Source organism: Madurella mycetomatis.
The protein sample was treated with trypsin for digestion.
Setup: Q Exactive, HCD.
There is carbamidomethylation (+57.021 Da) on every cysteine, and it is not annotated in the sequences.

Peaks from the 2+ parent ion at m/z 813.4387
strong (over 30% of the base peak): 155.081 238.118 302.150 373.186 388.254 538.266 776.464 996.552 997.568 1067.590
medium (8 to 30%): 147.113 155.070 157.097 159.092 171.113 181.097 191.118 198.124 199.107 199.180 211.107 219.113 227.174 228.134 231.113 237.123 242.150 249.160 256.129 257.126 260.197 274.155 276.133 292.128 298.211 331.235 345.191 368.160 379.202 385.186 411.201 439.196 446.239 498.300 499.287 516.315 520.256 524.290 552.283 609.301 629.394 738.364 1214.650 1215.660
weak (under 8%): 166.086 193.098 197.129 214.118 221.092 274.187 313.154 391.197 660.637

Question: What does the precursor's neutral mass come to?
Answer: 1624.863 Da [(m/z − 1.00728) × 2].

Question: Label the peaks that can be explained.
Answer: y1 +K (147.11), y2 +L (260.20), y3 +A (331.24), y4 +G (388.25), y5 +Q (516.32), y6 +L (629.39), y7 +F (776.46), y9 +GY (996.55), y10 +A (1067.59), y11 +F (1214.65), b2 +GV (157.10), b3 +G (214.12), y5-17 (499.29), internal GPT-18 (238.12), internal GAL (242.15), internal GPT (256.13), internal QGA (257.13), internal FAG (276.13), internal AGY (292.13), internal GYF (368.16), internal FAGY (439.20), internal FLQG (446.24), internal YFLQ (552.28), y11 13C (1215.66)

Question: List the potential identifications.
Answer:
* GVGPTFAGYFLQGALK 0.99

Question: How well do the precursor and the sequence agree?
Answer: Compared with the calculated m/z (813.4379), the error amounts to +0.9 ppm.

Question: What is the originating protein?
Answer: Mitochondrial phosphate carrier protein (MMYC01_208974, A0A175VVD3), residues 86 to 101.

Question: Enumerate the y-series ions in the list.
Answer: y1, y2, y3, y4, y5, y6, y7, y9, y10 and y11.